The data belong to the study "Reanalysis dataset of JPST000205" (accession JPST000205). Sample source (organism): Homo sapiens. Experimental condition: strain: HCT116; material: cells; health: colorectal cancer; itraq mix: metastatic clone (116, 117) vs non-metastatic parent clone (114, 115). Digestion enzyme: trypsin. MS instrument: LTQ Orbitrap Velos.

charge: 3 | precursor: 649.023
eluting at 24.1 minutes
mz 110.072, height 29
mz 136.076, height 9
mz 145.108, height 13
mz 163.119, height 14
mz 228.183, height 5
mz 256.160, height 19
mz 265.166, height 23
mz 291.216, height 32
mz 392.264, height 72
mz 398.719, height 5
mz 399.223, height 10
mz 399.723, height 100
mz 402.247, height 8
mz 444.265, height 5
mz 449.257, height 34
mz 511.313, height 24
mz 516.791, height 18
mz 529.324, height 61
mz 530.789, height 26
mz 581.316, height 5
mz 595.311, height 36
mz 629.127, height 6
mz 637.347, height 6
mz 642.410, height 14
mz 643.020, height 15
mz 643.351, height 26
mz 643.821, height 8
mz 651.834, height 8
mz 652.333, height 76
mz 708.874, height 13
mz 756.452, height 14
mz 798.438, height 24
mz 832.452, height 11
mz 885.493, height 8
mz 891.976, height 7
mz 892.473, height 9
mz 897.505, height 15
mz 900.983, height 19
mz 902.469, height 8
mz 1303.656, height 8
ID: (+144.10)-HK(+144.10)EDVYENLHTK(+144.10) - 0.99
Modified residues: an iTRAQ 4-plex tag on the N-terminus, an iTRAQ 4-plex tag on K2 and an iTRAQ 4-plex tag on K12; Formula: C78[13C]9H137N22[15N]3O25; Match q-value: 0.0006; Protein match: Tyrosine-protein phosphatase non-receptor type 6 (PTPN6, P29350); Species: Homo sapiens; Precursor neutral mass: 1944.047 Da; Order not shown by the fragments: K2-D4
Peak identities:
- immonium H, 110.072
- immonium Y, 136.076
- whole tag, 145.108
- y3-H2O^2, 256.160
- y3^2, 265.166
- y1, 291.216
- y2, 392.264
- b4^2, 399.723
- internal-K(+144.10)E, 402.247
- b5^2, 449.257
- y3-H2O, 511.313
- y3, 529.324
- b6^2, 530.789
- b7^2, 595.311
- y4, 642.410
- precursor-H2O^3, 643.020
- precursor-NH3^3, 643.351
- b8-NH3^2, 643.821
- b8^2, 652.333
- b9^2, 708.874
- y5, 756.452
- b4, 798.438
- y11^2, 832.452
- y6, 885.493
- b5, 897.505
- b8, 1303.656